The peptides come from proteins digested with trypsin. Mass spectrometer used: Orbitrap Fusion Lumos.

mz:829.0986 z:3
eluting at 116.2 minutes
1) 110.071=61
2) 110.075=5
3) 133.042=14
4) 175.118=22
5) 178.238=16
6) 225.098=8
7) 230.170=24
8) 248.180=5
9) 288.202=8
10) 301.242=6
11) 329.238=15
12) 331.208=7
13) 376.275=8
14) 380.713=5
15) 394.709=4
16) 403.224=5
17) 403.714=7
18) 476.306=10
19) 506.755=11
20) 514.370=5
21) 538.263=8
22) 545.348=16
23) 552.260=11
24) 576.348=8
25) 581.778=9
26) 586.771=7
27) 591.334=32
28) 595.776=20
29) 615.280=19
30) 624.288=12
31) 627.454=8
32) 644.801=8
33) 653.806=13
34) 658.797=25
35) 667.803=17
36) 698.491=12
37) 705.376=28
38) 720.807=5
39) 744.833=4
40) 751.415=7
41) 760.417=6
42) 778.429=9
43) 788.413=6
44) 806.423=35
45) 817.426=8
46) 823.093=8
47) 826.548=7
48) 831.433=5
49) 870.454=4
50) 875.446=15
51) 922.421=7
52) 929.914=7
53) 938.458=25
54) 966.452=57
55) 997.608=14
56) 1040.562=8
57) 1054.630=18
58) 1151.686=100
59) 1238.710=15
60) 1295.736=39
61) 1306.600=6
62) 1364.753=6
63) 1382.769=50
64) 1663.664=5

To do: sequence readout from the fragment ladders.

The neutral mass calculated from the precursor m/z 829.0986 and charge 3+ is 2484.274 Da.

y series, C-terminal end first, starting from the mass of water plus a proton (19.018):
y1 175.118: +156.100 = R
y2 288.202: +113.084 = L/I
y4 514.370: +226.168 = maybe L/I + L/I
y5 627.454: +113.084 = L/I
y6 698.491: +71.037 = A
y7 826.548: +128.057 = Q
y9 997.608: +171.060 = a gap that could be G + N
y10 1054.630: +57.022 = G
y11 1151.686: +97.056 = P
y12 1238.710: +87.024 = S
y13 1295.736: +57.026 = G
y14 1382.769: +87.033 = S
MH+ - last y ion: 1102.51 = a stretch of undetermined residues

b series from the N-terminal end, starting value H+ (1.007):
b1 329.238: +328.231 = V with the terminal +229.16
b2 476.306: +147.068 = F
b3 591.334: +115.028 = D
b4 705.376: +114.042 = N
b5 806.423: +101.047 = T
b6 966.452: +160.029 = C(+57.02)

The complement of y 1382.769 lies 137.07 from b 966.452: H

That gives (+229.16)-VFDNTC(+57.02)HSGSPG[171.060]QAL[226.168]LR; these steps do not settle the rest. Each L may be isoleucine.

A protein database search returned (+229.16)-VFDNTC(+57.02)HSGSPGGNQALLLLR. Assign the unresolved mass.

- GN: calculated 171.064, observed 171.060
- LL: calculated 226.168, observed 226.168
The whole peptide comes to 2484.275 Da, against 2484.274 measured.

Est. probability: 0.99
Labelled peaks:
110.071	Imm-H
133.042	Imm-C(cam)
175.118	y1
225.098	internal-HS
230.170	intact tag
288.202	y2
301.242	a1
329.238	b1
476.306	b2
514.370	y4
552.260	b7++
576.348	y11++
586.771	b8-H2O++
591.334	b3
595.776	b8++
615.280	b9-H2O++
624.288	b9++
627.454	y5
658.797	b10-H2O++
667.803	b10++
698.491	y6
705.376	b4
744.833	b12++
751.415	y15-H2O++
760.417	y15++
778.429	a5
788.413	b5-H2O
806.423	b5
823.093	precursor-H2O+++
826.548	y7
831.433	y16-H2O++
929.914	b16++
938.458	a6
966.452	b6
997.608	y9
1054.630	y10
1151.686	y11
1238.710	y12
1295.736	y13
1364.753	y14-H2O
1382.769	y14